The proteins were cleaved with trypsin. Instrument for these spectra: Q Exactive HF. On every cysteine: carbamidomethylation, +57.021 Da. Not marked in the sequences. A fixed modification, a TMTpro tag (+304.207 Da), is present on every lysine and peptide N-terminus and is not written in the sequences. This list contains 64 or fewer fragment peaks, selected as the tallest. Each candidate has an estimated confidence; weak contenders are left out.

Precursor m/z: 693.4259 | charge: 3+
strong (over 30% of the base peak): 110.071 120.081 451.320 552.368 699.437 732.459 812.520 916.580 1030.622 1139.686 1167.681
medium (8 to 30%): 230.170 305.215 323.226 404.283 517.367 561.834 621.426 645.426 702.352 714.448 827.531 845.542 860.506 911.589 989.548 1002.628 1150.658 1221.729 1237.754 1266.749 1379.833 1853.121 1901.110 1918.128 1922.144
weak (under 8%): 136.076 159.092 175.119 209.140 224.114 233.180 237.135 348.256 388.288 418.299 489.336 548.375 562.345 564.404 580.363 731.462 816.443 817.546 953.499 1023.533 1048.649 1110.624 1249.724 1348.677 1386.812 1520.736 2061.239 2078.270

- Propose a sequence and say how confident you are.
  1. VLQSIANHVLFTK - 0.99

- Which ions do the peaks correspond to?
    451.320 y1
  552.368 y2
  699.437 y3
  812.520 y4
  911.589 y5
  1048.649 y6
  404.283 b1
  517.367 b2
  645.426 b3
  732.459 b4
  845.542 b5
  916.580 b6
  1030.622 b7
  1167.681 b8
  1266.749 b9
  1379.833 b10
  714.448 b4-H2O
  827.531 b5-H2O
  1150.658 b8-NH3
  1249.724 b9-NH3
  817.546 a5
  1002.628 a7
  1139.686 a8
  2078.270 precursor
  209.140 internal HV-CO
  237.135 internal HV
  110.071 imm H
  120.081 imm F
  305.215 tag ion

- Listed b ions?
  b1, b2, b3, b4, b5, b6, b7, b8, b9 and b10.

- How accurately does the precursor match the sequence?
  Referenced to the computed m/z of 693.4254, the error is +0.7 ppm.

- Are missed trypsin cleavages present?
  The peptide contains none.

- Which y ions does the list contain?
  y1, y2, y3, y4, y5 and y6.